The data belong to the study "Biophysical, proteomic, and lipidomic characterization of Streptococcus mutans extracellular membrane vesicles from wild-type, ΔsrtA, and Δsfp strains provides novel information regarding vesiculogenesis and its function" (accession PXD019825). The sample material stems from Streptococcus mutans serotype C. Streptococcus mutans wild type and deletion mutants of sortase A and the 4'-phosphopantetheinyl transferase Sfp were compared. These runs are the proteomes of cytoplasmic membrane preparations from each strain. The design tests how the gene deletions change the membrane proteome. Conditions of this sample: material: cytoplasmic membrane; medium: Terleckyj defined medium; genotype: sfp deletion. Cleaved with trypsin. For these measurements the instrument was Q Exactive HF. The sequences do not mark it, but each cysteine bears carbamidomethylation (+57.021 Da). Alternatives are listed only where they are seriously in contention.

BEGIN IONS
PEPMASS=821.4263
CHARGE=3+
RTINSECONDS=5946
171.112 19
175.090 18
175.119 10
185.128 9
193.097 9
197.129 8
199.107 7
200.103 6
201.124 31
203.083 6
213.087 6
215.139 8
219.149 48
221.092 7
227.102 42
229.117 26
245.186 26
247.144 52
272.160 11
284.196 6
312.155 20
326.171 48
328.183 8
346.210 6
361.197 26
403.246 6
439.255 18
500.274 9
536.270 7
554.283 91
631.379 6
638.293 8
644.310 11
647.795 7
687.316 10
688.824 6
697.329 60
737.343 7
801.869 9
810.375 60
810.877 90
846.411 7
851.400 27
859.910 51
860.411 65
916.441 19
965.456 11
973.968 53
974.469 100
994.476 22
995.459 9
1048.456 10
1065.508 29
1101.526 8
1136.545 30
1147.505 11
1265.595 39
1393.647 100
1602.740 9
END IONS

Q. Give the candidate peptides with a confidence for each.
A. VFVGSEHTHAAQ(deam)QPEVLDITGLI [high]; or VFVGSEHTHAAQQ(deam)PEVLDITGLI [very low]
These differ only in where the modification sits.

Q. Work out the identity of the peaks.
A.
171.11  int GL
197.13  int IT-H2O
199.11  int PE-CO
201.12  int EV-CO
215.14  int IT
219.15  a2
227.10  int PE
229.12  int EV
245.19  y2
247.14  b2
272.16  int ITG
284.20  y3-H2O
326.17  int PEV
346.21  b3
439.26  int PEVL
554.28  int PEVLD
688.82  b13-NH3++
697.33  b13++
737.34  b14-NH3++
801.87  b15-NH3++
810.38  b15++
810.88  b15++ 13C
851.40  b16-NH3++
859.91  b16++
860.41  b16++ 13C
916.44  b17++
965.46  b18-NH3++
973.97  b18++
974.47  b18++ 13C
994.48  b9
1065.51  b10
1136.55  b11
1265.60  b12
1393.65  b13

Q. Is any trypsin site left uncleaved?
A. Missed cleavages: none.

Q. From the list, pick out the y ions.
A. y2.

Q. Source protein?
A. Large ribosomal subunit protein uL13 (rplM, A0AAX1K2P0), residues 126 to 148.

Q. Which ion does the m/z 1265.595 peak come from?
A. The identity of the m/z 1265.595 peak is b12: the first 12 residues (VFVGSEHTHAAQ), charge 1+.